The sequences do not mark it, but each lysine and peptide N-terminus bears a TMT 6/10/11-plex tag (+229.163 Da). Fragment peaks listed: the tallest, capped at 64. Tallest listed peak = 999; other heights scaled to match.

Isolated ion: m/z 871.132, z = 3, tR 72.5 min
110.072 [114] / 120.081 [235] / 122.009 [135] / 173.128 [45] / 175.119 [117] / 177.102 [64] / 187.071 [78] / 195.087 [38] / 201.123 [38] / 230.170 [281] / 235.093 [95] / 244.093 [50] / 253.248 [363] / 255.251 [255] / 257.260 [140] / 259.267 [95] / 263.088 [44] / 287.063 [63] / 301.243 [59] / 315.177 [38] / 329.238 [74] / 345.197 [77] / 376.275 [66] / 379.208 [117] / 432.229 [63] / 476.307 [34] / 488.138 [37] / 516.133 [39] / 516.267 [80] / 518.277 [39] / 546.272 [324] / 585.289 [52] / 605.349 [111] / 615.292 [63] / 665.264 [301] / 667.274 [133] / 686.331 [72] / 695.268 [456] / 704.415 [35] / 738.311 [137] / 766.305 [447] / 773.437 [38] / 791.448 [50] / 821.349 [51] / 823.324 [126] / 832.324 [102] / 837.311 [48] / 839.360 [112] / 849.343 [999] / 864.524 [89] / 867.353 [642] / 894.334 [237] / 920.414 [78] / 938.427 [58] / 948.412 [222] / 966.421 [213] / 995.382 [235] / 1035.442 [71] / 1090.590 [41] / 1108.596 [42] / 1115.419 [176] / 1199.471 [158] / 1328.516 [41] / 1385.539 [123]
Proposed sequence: VFEVSLADLQGDEDNAFRK [highly likely, 90%]
Formula: C110[13C]8H185N27[15N]2O37
Calculated monoisotopic mass: 2610.3695 Da
Bonds covered: 9 of 18
Neutral mass: 2610.374 Da
Residues the ladder does not order: L6-D8, L9-D12, E13-D14, N15-R18
Peak labels:
120.081 imm F
230.170 intact tag
301.243 a1
329.238 b1
376.275 y1
476.307 b2
605.349 b3
704.415 b4
773.437 b5-H2O
791.448 b5
864.524 y5
1090.590 b8
1108.596 y7

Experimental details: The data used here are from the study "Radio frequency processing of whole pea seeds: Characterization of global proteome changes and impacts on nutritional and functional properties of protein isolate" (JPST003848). Sample: Lathyrus oleraceus subsp. oleraceus. Protease for the digest: trypsin. MS/MS acquired on Q Exactive.